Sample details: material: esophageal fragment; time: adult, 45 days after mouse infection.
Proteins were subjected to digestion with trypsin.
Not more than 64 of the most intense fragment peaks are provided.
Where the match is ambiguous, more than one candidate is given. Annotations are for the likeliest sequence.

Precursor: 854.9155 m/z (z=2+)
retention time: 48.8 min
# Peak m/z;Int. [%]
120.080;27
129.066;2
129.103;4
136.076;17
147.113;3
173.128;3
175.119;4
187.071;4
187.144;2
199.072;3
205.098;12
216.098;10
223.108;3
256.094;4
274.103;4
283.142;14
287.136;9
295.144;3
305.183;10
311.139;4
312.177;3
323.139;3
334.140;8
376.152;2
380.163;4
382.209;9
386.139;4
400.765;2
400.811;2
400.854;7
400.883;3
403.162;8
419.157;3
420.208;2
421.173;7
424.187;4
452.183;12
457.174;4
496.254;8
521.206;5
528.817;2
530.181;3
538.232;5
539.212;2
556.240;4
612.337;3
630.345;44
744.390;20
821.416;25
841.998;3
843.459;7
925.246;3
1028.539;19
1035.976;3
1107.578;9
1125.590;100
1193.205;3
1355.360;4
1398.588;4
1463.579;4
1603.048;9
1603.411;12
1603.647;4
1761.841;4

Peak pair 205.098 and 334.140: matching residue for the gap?
The observed gap, 129.042, agrees with the residue mass of glutamate (E), 129.043.

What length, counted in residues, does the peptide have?
A total of 16 residues.

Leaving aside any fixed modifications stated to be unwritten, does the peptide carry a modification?
None.

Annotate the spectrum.
| m/z | ion |
|---|---|
| 1125.590 | y11 |
| 630.345 | y6 |
| 120.080 | F immonium |
| 744.390 | y7 |
| 1028.539 | y10 |
| 136.076 | Y immonium |
| 283.142 | int PGQ |
| 205.098 | b2 |
| 305.183 | y3 |
| 1107.578 | y11-H2O |
| 382.209 | int PGQV |
| 496.254 | int PGQVN |
| 403.162 | b4-H2O |
| 334.140 | b3 |
| 843.459 | y8 |
| 421.173 | b4 |
| 274.103 | int GES |
| 129.103 | y1-H2O |
| 256.094 | int GES-H2O |
| 187.071 | int GE |
| 147.113 | y1 |
| 612.337 | y6-H2O |
| 420.208 | y4 |

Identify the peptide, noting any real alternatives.
FGESYPGQVNPLDGTK, probability 0.99